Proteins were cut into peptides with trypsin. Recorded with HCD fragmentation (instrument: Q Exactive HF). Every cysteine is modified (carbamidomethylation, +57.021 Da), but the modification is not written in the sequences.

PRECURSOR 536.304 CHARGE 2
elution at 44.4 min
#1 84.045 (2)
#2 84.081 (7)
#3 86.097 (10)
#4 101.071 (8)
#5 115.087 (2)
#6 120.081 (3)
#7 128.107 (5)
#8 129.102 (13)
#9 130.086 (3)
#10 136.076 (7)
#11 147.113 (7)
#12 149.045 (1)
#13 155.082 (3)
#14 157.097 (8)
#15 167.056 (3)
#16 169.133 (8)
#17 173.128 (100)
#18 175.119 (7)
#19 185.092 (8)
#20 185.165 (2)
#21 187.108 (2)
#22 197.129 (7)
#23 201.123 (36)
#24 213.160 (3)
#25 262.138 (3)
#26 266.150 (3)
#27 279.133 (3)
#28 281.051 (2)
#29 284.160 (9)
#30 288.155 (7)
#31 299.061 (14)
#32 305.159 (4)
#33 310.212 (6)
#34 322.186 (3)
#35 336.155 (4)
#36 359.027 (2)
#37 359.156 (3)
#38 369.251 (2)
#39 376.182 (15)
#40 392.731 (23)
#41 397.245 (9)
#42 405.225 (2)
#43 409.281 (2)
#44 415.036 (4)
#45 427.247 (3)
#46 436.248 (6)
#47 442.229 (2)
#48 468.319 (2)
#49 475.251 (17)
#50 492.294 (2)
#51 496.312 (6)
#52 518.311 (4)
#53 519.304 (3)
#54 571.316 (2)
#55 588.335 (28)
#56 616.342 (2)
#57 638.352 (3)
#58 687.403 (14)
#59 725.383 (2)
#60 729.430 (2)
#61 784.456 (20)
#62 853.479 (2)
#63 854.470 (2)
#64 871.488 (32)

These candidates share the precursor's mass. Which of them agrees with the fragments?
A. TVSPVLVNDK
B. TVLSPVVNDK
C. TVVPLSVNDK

A; TVSPVLVNDK.

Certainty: near certain, 99%
Fragment assignments:
- immonium K-NH3, 84.08
- immonium L/I, 86.10
- y1-H2O, 129.10
- y1-NH3, 130.09
- y1, 147.11
- int(SP-CO), 157.10
- int(PV-CO), 169.13
- a2, 173.13
- int(SP), 185.09
- int(VL-CO), 185.17
- int(VS), 187.11
- int(PV), 197.13
- b2, 201.12
- int(VL), 213.16
- y2, 262.14
- int(VSP-H2O), 266.15
- int(VSP), 284.16
- b3, 288.16
- int(PVL), 310.21
- y3-NH3, 359.16
- y3, 376.18
- y7 2+, 392.73
- int(SPVL), 397.25
- int(PVLV), 409.28
- y8-H2O 2+, 427.25
- y8 2+, 436.25
- int(LVND), 442.23
- y4, 475.25
- y5, 588.34
- int(PVLVND), 638.35
- y6, 687.40
- y7, 784.46
- y8-H2O, 853.48
- y8, 871.49